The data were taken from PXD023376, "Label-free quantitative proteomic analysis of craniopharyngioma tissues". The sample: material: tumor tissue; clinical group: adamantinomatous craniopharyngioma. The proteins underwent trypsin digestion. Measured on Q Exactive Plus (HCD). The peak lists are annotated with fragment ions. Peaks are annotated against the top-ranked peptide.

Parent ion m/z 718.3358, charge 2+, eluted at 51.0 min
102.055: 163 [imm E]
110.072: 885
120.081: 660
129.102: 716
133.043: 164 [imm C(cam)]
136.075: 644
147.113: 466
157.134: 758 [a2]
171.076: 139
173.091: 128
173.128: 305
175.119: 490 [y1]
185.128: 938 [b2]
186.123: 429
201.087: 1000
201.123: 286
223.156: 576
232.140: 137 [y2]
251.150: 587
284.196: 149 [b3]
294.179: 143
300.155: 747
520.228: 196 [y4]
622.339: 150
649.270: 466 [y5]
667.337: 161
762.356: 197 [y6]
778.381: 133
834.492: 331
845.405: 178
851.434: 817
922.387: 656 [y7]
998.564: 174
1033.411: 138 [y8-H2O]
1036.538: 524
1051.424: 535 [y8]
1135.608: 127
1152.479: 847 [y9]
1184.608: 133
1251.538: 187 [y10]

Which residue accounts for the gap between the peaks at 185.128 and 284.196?
A residue mass of 99.068, that of valine (V), matches the observed gap of 99.068.

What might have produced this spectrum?
* ALVTEC(+57.02)LEQC(+57.02)GR | firm

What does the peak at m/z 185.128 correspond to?
The signal at m/z 185.128 is annotated b2: the first 2 residues (AL), charge 1+.

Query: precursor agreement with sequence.
The calculated m/z is 718.3370, so the error is -1.7 ppm.

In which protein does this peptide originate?
Nesprin-2 (SYNE2, Q8WXH0), residues 1521 to 1532.